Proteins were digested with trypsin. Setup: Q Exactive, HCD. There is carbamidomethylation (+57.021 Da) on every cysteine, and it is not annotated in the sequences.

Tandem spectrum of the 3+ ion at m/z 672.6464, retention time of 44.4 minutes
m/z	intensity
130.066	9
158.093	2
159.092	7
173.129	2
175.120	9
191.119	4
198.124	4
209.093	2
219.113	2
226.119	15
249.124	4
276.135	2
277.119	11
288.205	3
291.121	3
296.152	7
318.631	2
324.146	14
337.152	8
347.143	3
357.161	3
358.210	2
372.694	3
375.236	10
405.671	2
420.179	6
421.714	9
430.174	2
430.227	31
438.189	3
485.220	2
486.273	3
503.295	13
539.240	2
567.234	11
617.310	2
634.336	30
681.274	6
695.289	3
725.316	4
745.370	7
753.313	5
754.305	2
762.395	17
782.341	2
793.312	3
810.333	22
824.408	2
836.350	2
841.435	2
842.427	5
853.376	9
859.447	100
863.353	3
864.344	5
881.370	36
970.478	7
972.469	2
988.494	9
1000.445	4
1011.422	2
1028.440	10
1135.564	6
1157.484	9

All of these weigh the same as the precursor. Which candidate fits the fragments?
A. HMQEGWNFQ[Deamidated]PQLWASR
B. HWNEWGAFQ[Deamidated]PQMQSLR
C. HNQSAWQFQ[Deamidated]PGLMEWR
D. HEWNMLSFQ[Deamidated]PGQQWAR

(B)
Matched b and y ions: 1 for A, 19 for B, 1 for C and 5 for D.

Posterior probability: 99%
Peak identities:
| m/z | ion |
|---|---|
| 158.093 | y1-NH3 |
| 159.092 | Imm-W |
| 175.120 | y1 |
| 191.119 | internal-AF-CO |
| 198.124 | internal-PQ-CO |
| 219.113 | internal-AF |
| 226.119 | internal-PQ |
| 249.124 | internal-FQ[Deamidated]-CO |
| 276.135 | internal-GAF |
| 277.119 | internal-FQ[Deamidated] |
| 288.205 | y2 |
| 296.152 | a2 |
| 324.146 | b2 |
| 357.161 | internal-PQM |
| 358.210 | y3-NH3 |
| 372.694 | y6-H2O 2+ |
| 375.236 | y3 |
| 405.671 | b6 2+ |
| 420.179 | b3-H2O |
| 421.714 | y7-NH3 2+ |
| 430.174 | internal-WNE |
| 430.227 | y7 2+ |
| 438.189 | b3 |
| 485.220 | internal-PQMQ |
| 486.273 | y4-NH3 |
| 503.295 | y4 |
| 539.240 | a4 |
| 567.234 | b4 |
| 617.310 | y5-NH3 |
| 634.336 | y5 |
| 725.316 | a5 |
| 745.370 | y6-NH3 |
| 753.313 | b5 |
| 762.395 | y6 |
| 782.341 | a6 |
| 793.312 | b6-NH3 |
| 810.333 | b6 |
| 841.435 | y7-H2O |
| 842.427 | y7-NH3 |
| 853.376 | a7 |
| 859.447 | y7 |
| 863.353 | b7-H2O |
| 864.344 | b7-NH3 |
| 881.370 | b7 |
| 970.478 | y8-H2O |
| 988.494 | y8 |
| 1000.445 | a8 |
| 1011.422 | b8-NH3 |
| 1028.440 | b8 |
| 1135.564 | y9 |
| 1157.484 | b9 |